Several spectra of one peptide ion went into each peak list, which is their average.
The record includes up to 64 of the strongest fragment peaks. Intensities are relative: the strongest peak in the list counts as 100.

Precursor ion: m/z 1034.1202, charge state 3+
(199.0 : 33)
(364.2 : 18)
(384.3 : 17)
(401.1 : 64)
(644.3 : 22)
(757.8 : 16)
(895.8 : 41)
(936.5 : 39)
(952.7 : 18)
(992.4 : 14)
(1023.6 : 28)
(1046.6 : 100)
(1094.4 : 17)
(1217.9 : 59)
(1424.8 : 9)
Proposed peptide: ESSDFTDNITSITHQQGSESSSNDLGTDK
Assignment confidence: 90%
Modified residues: none
Chemical formula: C124H194N36O57
Share of listed intensity explained: 85%
Cleavages seen: 7 of 28
Residues the ladder does not order: E1-T6, D7-I9, T10-S11, T13-Q15, Q16-E19, S21-K29
Peak labels:
b2-H2O	199.0
b4-H2O	401.1
y17++	895.8
y9	936.5
y18++	952.7
b9-NH3	992.4
y10	1023.6
y20++	1046.6
y21-H2O++ or y21-NH3++	1094.4
y23++	1217.9
y14	1424.8

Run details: The biological source of the sample is Zea mays. Tandem mass spectra were obtained by HCD. Fragment masses are of low resolution, good to about 0.5 m/z.